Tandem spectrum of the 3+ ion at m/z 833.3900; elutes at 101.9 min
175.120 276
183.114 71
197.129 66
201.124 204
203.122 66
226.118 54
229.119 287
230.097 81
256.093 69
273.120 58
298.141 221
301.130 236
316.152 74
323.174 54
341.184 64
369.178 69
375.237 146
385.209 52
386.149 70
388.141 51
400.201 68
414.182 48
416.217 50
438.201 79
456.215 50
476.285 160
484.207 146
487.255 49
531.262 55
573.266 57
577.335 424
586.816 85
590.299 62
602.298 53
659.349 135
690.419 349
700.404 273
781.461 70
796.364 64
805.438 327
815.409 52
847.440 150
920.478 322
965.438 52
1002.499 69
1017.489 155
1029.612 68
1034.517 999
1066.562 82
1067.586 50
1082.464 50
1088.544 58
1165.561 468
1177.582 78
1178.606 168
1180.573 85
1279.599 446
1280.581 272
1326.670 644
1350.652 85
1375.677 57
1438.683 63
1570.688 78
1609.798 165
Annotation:
y1 +R	175.120
y3 +SL	375.237
y4 +T	476.285
y5 +T	577.335
y6 +I	690.419
y7 +D	805.438
y8 +D	920.478
y9 +N	1034.517
y10 +M	1165.561
y11 +N	1279.599
y12 +A	1350.652
y9-NH3	1017.489
b7-NH3	815.409
internal-SL-H2O	183.114
internal-SL	201.124
internal-ID	229.119
internal-SAN	273.120
internal-IDS-H2O	298.141
internal-IDS	316.152
Candidates, best first:
1) YAEAQLRIDSANMNDDITTSLR at M+1 (35%)
2) YAEAQLRIDSAN(+0.98)MNDDITTSLR (30%)
3) YAEAQ(+0.98)LRIDSANMNDDITTSLR (20%)
4) none of these (15%)
Neutral mass: 2497.148 Da (M+1 peak)

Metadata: The sample under study is from Homo sapiens. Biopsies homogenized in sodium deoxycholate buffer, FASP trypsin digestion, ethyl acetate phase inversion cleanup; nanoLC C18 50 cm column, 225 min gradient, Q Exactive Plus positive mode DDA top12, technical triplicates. Sample details: material: colon mucosa biopsy (sigmoid); clinical group: ulcerative colitis (non-inflamed tissue); method: nanoLC C18, Q Exactive Plus, positive DDA, label-free. Ion dissociation was performed by HCD.